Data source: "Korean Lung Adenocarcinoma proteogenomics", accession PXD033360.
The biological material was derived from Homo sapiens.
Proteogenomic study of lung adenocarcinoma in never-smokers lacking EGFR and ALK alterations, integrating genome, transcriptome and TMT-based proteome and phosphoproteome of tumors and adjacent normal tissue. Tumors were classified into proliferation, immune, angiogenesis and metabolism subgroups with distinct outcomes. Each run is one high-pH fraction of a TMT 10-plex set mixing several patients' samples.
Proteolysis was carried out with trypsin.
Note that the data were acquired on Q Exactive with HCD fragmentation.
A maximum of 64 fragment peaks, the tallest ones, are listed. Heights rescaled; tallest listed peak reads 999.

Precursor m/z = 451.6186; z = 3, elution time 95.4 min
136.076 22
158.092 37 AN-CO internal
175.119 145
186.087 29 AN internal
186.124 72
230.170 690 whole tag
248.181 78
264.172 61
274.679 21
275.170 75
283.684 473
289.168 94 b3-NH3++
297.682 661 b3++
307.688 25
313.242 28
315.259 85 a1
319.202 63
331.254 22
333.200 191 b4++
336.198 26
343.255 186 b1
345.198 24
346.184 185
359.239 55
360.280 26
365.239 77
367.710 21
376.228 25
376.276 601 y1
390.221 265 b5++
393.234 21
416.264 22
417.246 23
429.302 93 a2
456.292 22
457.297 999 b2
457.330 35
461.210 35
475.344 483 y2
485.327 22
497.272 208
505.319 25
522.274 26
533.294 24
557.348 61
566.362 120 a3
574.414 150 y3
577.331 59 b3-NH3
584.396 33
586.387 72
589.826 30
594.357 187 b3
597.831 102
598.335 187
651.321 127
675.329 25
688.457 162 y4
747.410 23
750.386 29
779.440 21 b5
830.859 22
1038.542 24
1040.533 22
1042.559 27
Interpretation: [TMT6plex]-LNHANVVK[TMT6plex] (prob. 99%)
Chemical formula: C55[13C]8H107N15[15N]2O15
Calculated mass: 1351.8342 Da
Precursor mass error: -0.1 ppm
Explained intensity: 65%
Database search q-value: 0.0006
Precursor neutral mass: 1351.834 Da
Residues the ladder does not order: none